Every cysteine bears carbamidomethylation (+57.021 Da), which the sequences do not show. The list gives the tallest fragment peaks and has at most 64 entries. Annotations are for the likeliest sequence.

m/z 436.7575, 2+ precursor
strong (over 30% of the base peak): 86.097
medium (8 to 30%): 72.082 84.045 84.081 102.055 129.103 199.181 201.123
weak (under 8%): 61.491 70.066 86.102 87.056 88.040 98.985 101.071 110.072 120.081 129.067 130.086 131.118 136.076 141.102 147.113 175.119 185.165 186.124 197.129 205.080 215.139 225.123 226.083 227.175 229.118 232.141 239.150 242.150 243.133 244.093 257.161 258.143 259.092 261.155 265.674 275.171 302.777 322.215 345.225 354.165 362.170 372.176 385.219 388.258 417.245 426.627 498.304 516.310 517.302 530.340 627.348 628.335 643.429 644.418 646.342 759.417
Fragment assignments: [(147.113, "y1"), (275.171, "y2"), (388.258, "y3"), (517.302, "y4"), (646.342, "y5"), (759.417, "y6"), (227.175, "b2"), (129.103, "y1-H2O"), (130.086, "y1-NH3"), (257.161, "y2-H2O"), (258.143, "y2-NH3"), (628.335, "y5-H2O"), (199.181, "a2"), (215.139, "internal LE-CO"), (225.123, "internal LE-H2O"), (242.150, "internal IQ"), (243.133, "internal LE"), (259.092, "internal EE"), (354.165, "internal LEE-H2O"), (372.176, "internal LEE"), (84.045, "E-H2O immonium"), (84.081, "K-NH3 immonium"), (86.097, "L/I immonium"), (101.071, "Q immonium"), (102.055, "E immonium")]
Potential peptides:
* LLEEIQK, probability 0.98
Modifications: none | Formula: C39H69N9O13 | Monoisotopic mass: 871.5015 Da | Matched intensity: 66% | Bond coverage: 6 of 6 | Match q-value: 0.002 | Observed mass: 871.500 Da

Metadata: The sample comes from Drosophila melanogaster. Conditions of this sample: material: flight muscle. The protease here was trypsin. Spectra from Q Exactive HF, fragmentation method HCD.